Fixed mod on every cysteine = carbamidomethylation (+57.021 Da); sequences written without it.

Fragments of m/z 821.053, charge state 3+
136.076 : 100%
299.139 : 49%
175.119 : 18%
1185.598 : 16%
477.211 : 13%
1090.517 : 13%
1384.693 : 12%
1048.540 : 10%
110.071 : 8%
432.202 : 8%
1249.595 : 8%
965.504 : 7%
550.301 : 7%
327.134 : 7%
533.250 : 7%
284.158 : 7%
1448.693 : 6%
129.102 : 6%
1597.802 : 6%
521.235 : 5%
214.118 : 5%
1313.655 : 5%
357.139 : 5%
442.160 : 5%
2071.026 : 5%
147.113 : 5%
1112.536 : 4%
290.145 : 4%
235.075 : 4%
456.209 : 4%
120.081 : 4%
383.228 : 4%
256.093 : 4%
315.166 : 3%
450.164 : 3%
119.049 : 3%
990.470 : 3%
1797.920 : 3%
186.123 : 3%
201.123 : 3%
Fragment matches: [(110.071, "imm. H"), (120.081, "imm. F"), (136.076, "imm. Y"), (175.119, "y1"), (186.123, "internal VN-CO"), (201.123, "internal TV"), (214.118, "internal VN"), (290.145, "y2"), (299.139, "a2"), (315.166, "internal TVN"), (327.134, "b2"), (442.160, "b3"), (550.301, "y4"), (965.504, "y8"), (1048.540, "y9-CH4SO"), (1112.536, "y9"), (1185.598, "y10-CH4SO"), (1249.595, "y10"), (1313.655, "y11-CH4SO"), (1384.693, "y12-CH4SO"), (1448.693, "y12"), (1597.802, "y14-CH4SO"), (1797.920, "y16-CH4SO"), (2071.026, "y19-CH4SO")]
First choice: YYDSATVNVAQHM[Oxidation]TNTVFIDR
Chance of being right: 0.90
Modifications: oxidation on M13; Molecular formula: C107H161N29O36S; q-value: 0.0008; Precursor neutral mass: 2460.137 Da

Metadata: Organisms in this study: Spodoptera frugiperda and Trichoplusia ni. The sample: strain: Sf21; material: cells; extract: tryptic peptides, high pH reversed-phase prefractionated; method: MaxQuant Andromeda peak list, HCD FTMS. Protease for the digest: trypsin. Processing: isotope clusters collapsed and converted to charge 1; other peaks left as measured.